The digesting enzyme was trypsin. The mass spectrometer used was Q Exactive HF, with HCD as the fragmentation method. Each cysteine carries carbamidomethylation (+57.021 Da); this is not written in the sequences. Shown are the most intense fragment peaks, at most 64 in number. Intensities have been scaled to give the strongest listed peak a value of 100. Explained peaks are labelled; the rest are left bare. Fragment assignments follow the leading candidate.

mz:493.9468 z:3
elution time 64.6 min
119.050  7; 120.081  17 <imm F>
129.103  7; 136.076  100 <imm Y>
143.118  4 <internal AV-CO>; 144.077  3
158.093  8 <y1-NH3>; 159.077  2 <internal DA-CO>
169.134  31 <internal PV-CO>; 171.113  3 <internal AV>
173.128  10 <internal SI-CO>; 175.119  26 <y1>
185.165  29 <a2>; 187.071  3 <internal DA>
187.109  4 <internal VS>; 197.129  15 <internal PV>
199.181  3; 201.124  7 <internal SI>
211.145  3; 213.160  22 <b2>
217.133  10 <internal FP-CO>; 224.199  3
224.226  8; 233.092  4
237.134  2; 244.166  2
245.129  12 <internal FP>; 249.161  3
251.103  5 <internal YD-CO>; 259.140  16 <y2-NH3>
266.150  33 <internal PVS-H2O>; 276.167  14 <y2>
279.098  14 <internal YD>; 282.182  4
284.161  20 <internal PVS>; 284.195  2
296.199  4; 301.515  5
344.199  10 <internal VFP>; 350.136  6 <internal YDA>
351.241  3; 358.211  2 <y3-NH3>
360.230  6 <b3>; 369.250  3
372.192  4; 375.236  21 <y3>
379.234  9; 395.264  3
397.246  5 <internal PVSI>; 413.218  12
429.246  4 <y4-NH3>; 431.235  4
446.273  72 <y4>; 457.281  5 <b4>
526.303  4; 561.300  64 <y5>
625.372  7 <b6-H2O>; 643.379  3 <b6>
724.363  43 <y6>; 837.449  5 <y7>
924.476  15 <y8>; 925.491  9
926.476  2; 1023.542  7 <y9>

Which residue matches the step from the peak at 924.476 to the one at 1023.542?
Difference 99.066, in line with valine (V) (residue mass 99.068).

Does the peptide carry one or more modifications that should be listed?
No modification to report.

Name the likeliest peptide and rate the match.
IVFPVSIYDAVTR
How sure: high

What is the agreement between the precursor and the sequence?
Calc. m/z 493.9450, error +3.5 ppm.